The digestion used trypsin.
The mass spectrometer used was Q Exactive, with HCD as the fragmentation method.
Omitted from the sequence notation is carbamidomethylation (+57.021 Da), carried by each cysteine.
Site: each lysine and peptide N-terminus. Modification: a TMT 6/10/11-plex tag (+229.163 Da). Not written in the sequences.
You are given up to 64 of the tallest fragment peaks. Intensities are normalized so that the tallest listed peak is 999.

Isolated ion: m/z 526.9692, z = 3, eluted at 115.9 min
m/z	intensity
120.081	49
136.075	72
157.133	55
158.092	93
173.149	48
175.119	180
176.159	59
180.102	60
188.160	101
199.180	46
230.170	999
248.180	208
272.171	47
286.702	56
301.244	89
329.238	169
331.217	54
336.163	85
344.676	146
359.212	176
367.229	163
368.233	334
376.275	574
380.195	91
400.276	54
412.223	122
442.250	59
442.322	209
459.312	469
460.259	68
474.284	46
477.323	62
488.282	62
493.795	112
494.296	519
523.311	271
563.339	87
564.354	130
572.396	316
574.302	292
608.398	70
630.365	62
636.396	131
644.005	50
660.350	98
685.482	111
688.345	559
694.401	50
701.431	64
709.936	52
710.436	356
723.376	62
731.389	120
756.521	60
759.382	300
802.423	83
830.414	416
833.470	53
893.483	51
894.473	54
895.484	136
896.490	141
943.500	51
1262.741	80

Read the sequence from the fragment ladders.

The precursor m/z of 526.9692 at charge 3+ translates to a neutral mass of 1577.886 Da.

y ions in order from the C-terminus, measured from water plus a proton (19.018):
y1 376.275: +357.257 = K(+229.16)
y2 523.311: +147.036 = M(+15.99)
y3 636.396: +113.085 = L/I
What is left from the last y ion to MH+: 942.50 = an open gap

b series, N-terminal residue first, counted from a proton (1.007):
b1 359.212: +358.205 = E with the terminal +229.16
b2 460.259: +101.047 = T
b3 574.302: +114.043 = N
b4 688.345: +114.043 = N
b5 759.382: +71.037 = A
b6 830.414: +71.032 = A
b7 943.500: +113.086 = L/I
Step from the last b ion to MH+ less water: 617.38 = an open gap

ETNNAAIIM[Oxidation]K, calculated mass 1577.885 Da, is the peptide that was matched. The steps do not tell L from I, so the letters chosen there are not shown by the ladders.

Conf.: 99%
Annotated peaks: y1 = 376.28; y2 = 523.31; y3 = 636.40; b1 = 359.21; b2 = 460.26; b3 = 574.30; b4 = 688.35; b5 = 759.38; b6 = 830.41; b7 = 943.50; y2-CH4SO = 459.31; y3-CH4SO = 572.40; y4-CH4SO = 685.48; y5-CH4SO = 756.52; b2-H2O = 442.25; a1 = 331.22; a4 = 660.35; a5 = 731.39; a6 = 802.42; cleaved tag = 230.17